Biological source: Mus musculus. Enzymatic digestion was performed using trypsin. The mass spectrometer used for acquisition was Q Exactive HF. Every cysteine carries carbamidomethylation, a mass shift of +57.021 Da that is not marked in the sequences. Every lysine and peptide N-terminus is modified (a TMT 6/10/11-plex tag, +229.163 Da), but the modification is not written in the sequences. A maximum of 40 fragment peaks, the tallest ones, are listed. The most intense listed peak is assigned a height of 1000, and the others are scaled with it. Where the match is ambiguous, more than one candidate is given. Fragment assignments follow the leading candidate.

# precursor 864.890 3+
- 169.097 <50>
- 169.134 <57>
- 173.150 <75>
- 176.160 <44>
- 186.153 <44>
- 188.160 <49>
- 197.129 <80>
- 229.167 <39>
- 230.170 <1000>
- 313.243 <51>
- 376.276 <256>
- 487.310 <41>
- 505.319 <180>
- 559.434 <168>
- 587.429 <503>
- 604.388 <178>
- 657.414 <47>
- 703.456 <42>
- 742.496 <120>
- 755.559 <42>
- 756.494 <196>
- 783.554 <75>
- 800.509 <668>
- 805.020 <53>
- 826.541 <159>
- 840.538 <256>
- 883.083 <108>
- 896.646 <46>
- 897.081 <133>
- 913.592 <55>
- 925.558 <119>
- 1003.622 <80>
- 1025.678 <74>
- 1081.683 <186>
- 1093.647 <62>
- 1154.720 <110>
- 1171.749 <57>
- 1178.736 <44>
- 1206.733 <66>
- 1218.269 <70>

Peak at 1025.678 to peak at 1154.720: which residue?
The residue matching the gap of 129.042 is glutamate (E), residue mass 129.043.

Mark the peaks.
230.170 [whole tag], 800.509 [y5], 587.429 [b1], 376.276 [y1], 840.538 [b9^2], 756.494 [b7^2], 1081.683 [y8], 505.319 [y2], 604.388 [y3], 559.434 [a1], 897.081 [b10^2], 925.558 [internal PVIEEK], 1154.720 [b6], 1003.622 [y14^2], 197.129 [internal PV], 783.554 [b3], 1025.678 [b5], 169.134 [internal PV-CO], 913.592 [y6], 805.020 [b8^2], 169.097 [internal PA], 755.559 [a3], 703.456 [y4], 487.310 [y2-H2O]

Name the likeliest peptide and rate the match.
KPVIEEKPAIPVVEK - confident

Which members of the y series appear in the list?
y1, y2, y3, y4, y5, y6, y8 and y14.

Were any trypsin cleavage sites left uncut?
There are none.

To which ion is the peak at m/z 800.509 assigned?
What appears at m/z 800.509 is y5, namely the last 5 residues (PVVEK), charge 1+.

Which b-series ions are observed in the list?
b1, b3, b5, b6, b7, b8, b9 and b10.